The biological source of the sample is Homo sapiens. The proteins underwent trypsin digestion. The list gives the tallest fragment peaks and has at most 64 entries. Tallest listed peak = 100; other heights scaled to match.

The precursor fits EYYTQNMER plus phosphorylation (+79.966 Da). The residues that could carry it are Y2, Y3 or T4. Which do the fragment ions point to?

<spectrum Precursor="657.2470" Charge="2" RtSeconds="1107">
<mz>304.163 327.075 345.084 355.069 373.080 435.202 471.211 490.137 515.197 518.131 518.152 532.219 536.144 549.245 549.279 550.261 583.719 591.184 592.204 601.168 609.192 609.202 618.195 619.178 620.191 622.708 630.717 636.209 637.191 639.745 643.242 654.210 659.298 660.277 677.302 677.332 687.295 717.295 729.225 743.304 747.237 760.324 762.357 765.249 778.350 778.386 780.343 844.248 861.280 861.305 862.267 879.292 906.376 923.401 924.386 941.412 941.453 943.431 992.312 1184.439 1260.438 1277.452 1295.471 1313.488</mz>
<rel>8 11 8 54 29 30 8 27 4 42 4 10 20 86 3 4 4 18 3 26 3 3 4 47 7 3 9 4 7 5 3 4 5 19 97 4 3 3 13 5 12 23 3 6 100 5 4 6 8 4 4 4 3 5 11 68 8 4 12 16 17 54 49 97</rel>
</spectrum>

Assigned site Y2: EY[Phospho]YTQNMER. On the basis of b2 at 373.080, y7^2 at 471.211 and y7 at 941.412, the site that fits is Y2, not Y3. Modification at Y2 explains b2 at 373.080, y6 at 778.350 and y7 at 941.412; modification at T4 does not.

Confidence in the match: 99%
Peaks accounted for: y2 304.163; a2 345.084; b2-18 355.069; b2 373.080; y3 435.202; y7^2 471.211; b3-18 518.131; y4-17 532.219; b3 536.144; y4 549.245; y8-18^2 583.719; a4 609.192; b4-18 619.178; Y[Phospho]YTQ internal 636.209; b4 637.191; y5-18 659.298; y5-17 660.277; y5 677.302; b5-18 747.237; b5 765.249; y6 778.350; b6-18 861.280; b6-17 862.267; b6 879.292; y7-18 923.401; y7-17 924.386; y7 941.412; b7-18 992.312; y8 1184.439; p 1313.488